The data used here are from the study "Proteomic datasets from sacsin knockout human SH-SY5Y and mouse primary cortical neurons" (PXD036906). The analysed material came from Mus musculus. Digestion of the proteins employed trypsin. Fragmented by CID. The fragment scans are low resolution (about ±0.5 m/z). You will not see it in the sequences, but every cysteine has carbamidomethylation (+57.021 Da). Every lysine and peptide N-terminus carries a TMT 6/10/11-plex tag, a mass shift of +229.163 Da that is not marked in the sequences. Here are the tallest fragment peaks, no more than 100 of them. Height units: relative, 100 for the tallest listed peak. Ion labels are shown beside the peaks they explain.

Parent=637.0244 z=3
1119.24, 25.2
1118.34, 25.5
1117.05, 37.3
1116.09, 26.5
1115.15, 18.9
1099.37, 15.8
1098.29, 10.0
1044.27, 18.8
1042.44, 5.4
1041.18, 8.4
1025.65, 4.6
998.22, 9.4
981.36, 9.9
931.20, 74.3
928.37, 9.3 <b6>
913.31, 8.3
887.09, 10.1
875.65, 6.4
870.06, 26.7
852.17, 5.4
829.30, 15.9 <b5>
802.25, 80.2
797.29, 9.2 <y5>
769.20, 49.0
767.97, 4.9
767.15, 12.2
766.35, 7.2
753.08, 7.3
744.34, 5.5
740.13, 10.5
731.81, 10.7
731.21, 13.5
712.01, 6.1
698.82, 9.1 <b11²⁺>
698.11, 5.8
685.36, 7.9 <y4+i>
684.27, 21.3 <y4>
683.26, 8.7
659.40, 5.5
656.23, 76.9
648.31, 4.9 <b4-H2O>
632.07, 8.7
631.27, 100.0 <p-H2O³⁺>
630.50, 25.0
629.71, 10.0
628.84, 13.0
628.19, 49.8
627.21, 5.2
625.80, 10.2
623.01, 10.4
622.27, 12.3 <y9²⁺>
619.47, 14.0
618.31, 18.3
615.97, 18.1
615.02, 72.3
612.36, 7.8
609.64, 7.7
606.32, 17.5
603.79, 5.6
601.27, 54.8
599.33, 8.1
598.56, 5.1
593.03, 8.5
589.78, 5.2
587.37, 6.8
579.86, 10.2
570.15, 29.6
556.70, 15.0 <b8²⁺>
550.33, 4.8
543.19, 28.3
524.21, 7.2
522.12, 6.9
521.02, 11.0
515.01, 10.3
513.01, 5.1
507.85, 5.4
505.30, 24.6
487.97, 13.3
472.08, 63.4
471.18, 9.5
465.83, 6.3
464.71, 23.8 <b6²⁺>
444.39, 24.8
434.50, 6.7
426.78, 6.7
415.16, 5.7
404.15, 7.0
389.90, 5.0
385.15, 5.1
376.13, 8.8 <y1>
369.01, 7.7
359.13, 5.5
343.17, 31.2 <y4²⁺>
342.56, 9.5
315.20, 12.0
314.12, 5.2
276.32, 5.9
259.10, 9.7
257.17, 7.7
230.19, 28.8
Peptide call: DYTGYVLALNGHK - 90%
Mods: only the fixed ones; Calculated monoisotopic mass: 1908.0511 Da; Mass error: +0.1 ppm; Explained intensity: 16%; From protein: DnaJ homolog subfamily C member 16 (Dnajc16, Q80TN4); Organism: Mus musculus; Measured neutral mass: 1908.051 Da; Order taken from the database: D1-G4, L7-A8, N10-G11